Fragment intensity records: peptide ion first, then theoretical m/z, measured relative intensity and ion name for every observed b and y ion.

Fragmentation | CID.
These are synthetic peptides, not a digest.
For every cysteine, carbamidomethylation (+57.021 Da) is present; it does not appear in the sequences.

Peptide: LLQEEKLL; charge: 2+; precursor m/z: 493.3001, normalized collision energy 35
<pre>
872.509 / 70 "y7"
854.498 / 689 "b7"
759.425 / 999 "y6"
741.414 / 350 "b6"
631.366 / 450 "y5"
613.319 / 190 "b5"
502.324 / 130 "y4"
484.277 / 480 "b4"
436.758 / 180 "y7(2+)"
427.753 / 420 "b7(2+)"
380.216 / 729 "y6(2+)"
373.281 / 120 "y3"
371.211 / 609 "b6(2+)"
355.234 / 220 "b3"
245.186 / 130 "y2"
227.175 / 370 "b2"
</pre>

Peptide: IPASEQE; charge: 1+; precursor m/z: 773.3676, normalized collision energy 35
<pre>
660.284 / 999 "y6"
626.314 / 859 "b6"
563.231 / 40 "y5"
498.256 / 559 "b5"
492.194 / 110 "y4"
369.213 / 90 "b4"
282.181 / 50 "b3"
276.119 / 100 "y2"
</pre>

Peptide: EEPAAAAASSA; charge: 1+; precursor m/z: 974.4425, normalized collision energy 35
<pre>
885.395 / 659 "b10"
798.363 / 719 "b9"
711.331 / 999 "b8"
640.294 / 519 "b7"
619.305 / 20 "y8"
569.257 / 250 "b6"
498.219 / 110 "b5"
427.182 / 250 "b4"
356.145 / 60 "b3"
</pre>

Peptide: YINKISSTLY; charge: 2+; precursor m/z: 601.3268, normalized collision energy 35
<pre>
1038.583 / 20 "y9"
1020.572 / 869 "b9"
925.499 / 999 "y8"
907.488 / 579 "b8"
811.456 / 100 "y7"
806.441 / 120 "b7"
719.409 / 609 "b6"
683.361 / 150 "y6"
632.377 / 370 "b5"
570.277 / 210 "y5"
519.293 / 320 "b4"
510.790 / 579 "b9(2+)"
483.245 / 350 "y4"
454.248 / 190 "b8(2+)"
396.213 / 50 "y3"
391.198 / 100 "b3"
295.165 / 240 "y2"
277.155 / 280 "b2"
182.081 / 190 "y1"
</pre>

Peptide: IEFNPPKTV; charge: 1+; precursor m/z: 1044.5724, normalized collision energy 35
<pre>
927.493 / 60 "b8"
826.446 / 20 "b7"
802.446 / 80 "y7"
698.351 / 20 "b6"
655.377 / 110 "y6"
601.298 / 30 "b5"
541.334 / 999 "y5"
504.245 / 40 "b4"
444.282 / 40 "y4"
</pre>